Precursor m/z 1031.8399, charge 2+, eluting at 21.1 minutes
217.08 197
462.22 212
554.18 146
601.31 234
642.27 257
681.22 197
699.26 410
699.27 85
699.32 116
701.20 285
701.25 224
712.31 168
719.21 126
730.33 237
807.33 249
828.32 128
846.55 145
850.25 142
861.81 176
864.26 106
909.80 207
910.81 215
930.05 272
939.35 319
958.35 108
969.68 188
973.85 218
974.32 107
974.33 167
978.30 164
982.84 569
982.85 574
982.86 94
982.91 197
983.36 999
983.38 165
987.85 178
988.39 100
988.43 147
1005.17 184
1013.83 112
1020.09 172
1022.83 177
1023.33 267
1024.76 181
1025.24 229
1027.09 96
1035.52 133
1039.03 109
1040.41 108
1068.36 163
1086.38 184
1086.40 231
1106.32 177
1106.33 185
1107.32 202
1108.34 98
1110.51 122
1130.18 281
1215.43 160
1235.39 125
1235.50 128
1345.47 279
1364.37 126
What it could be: {"DEDDDEEEEEEGGS[Phospho]WGR": "secure, 99%"}
Chemical formula: C77H108N21O44P; Cleavages seen: 8 of 16; Protein's organism: Homo sapiens; Observed mass: 2061.665 Da; Residues the ladder does not order: D3-E6, G12-R17
Peak assignments: parent-H3PO4++ (982.85); y8-H2O (939.35); b6-H2O (701.20); parent-NH3++ (1023.33); y7-H3PO4 (730.33); y9 (1086.40); y15++ (909.80); a2 (217.08); b9 (1106.33); parent-H2O++ (1022.83); y16++ (974.33); y9-H2O (1068.36); y10 (1215.43); y9-H3PO4 (988.43); y7 (828.32); b6 (719.21); b10 (1235.39); y6 (699.27)

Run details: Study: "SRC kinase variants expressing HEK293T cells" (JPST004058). The sample was sourced from Homo sapiens. Conditions of this sample: strain: HEK293T; material: cell lysate; extract: TiO2 phosphopeptide enrichment. Proteins were proteolysed with trypsin.